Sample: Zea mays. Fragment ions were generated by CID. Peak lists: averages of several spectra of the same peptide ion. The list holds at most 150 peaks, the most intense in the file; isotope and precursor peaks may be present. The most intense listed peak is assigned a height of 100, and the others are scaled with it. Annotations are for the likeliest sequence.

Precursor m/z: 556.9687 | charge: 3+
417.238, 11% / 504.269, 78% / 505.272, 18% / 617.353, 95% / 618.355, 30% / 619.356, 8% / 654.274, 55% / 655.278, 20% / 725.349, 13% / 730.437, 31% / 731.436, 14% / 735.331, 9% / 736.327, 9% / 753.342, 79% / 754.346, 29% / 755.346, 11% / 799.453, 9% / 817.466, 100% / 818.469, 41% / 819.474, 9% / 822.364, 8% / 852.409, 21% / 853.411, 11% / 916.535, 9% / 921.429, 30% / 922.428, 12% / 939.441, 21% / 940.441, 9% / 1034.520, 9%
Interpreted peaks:
y3	417.238
y4	504.269
y5	617.353
y6	730.437
y7	817.466
y8	916.535
b6	654.274
b7	753.342
b8	852.409
b9	939.441
y7-H2O	799.453
b7-H2O	735.331
b9-H2O	921.429
b10-H2O	1034.520
a7	725.349
y4 iso1	505.272
y5 iso1	618.355
y5 iso2	619.356
b6 iso1	655.278
y6 iso1	731.436
b7-H2O iso1	736.327
b7 iso1	754.346
b7 iso2	755.346
y7 iso1	818.469
y7 iso2	819.474
b8 iso1	853.411
b9-H2O iso1	922.428
b9 iso1	940.441
Proposed peptide: TQHTADVVSLLSEIR (confidence 99%)
Calculated mass: 1667.8842 Da | Share of listed intensity explained: 99% | Cleavages seen: 7 of 14 | Order not fixed by the main ion series: T1-D6, E13-R15